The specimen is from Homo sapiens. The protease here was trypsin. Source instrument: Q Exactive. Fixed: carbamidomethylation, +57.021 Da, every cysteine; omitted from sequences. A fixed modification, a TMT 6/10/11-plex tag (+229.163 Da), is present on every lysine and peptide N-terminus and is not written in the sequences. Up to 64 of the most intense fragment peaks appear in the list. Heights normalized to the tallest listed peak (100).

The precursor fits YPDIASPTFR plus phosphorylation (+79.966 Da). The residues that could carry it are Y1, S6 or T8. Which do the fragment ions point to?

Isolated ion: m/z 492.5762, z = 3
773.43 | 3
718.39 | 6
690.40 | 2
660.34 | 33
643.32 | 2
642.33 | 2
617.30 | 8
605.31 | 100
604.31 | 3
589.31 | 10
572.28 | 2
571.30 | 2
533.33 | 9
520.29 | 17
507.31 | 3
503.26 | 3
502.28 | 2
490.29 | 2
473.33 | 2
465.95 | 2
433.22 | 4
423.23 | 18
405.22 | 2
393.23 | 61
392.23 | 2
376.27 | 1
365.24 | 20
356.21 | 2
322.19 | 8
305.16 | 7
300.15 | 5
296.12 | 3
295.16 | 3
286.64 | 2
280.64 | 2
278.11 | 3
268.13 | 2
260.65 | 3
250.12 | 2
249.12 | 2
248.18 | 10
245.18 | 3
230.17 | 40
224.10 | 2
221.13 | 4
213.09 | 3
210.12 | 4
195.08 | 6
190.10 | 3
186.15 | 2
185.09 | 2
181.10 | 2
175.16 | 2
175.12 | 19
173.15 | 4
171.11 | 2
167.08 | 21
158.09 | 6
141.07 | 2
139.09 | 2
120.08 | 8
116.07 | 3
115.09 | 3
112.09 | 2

The site is S6: YPDIAS[Phospho]PTFR. The assignment to S6 agrees with y4^2+ at 260.65, y3 at 423.23 and y4 at 520.29, while the assignment to T8 does not. S6, not Y1, is consistent with b1 at 393.23, b3 at 605.31 and b4 at 718.39.

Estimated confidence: 0.99
Peak annotations: 112.09 [immonium R-17], 120.08 [immonium F], 158.09 [y1-17], 175.12 [y1], 185.09 [internal PD-28], 213.09 [internal PD], 221.13 [internal TF-28], 230.17 [tag ion], 249.12 [internal TF], 260.65 [y4^2+], 295.16 [y5-98^2+], 305.16 [y2-17], 322.19 [y2], 365.24 [a1], 393.23 [b1], 405.22 [y3-18], 423.23 [y3], 490.29 [b2], 502.28 [y4-18], 503.26 [y4-17], 520.29 [y4], 589.31 [y5-98], 605.31 [b3], 660.34 [y6-98], 690.40 [a4], 718.39 [b4], 773.43 [y7-98]